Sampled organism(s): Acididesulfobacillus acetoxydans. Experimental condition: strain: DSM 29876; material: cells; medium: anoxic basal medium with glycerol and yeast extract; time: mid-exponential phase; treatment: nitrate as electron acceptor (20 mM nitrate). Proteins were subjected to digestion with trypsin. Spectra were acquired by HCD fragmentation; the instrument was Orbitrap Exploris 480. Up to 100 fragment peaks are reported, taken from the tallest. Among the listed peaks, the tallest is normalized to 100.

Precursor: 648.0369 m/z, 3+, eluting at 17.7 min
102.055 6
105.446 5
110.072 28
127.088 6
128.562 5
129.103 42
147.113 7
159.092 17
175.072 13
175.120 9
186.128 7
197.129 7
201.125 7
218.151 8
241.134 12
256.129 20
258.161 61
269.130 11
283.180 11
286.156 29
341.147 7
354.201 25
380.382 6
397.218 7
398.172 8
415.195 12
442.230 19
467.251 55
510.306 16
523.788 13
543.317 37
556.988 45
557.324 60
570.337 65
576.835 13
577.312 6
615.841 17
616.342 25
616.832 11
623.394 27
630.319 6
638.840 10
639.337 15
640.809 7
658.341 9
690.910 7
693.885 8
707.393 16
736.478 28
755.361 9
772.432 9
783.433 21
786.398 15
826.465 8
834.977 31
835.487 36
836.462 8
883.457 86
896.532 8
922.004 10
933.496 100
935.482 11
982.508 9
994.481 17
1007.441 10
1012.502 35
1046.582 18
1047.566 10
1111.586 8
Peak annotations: 175.12 [y1 +R], 570.34 [y5], 707.39 [y6 +H], 354.20 [y6^2+], 933.50 [y8 +PE], 467.25 [y8^2+], 1046.58 [y9 +I], 523.79 [y9^2+], 693.89 [y12^2+ +NII], 834.98 [y15^2+ +PGK], 556.99 [y15^3+], 175.07 [b2 +SS], 783.43 [b8], 896.53 [b9 +I], 826.47 [y15-NH3^2+], 256.13 [b3-H2O], 397.22 [int(PGKN)], 510.31 [int(PGKNI)], 102.06 [Imm-E], 110.07 [Imm-H], 557.32 [y15^3+ iso1]
Suggested sequence: SSVPGKNIIIPEHPGQIR, 99%
Intensity explained: 42%; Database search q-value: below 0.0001; Observed mass: 1941.089 Da; Residues the ladder does not order: P4-K6, N7-I8, P11-E12, P14-I17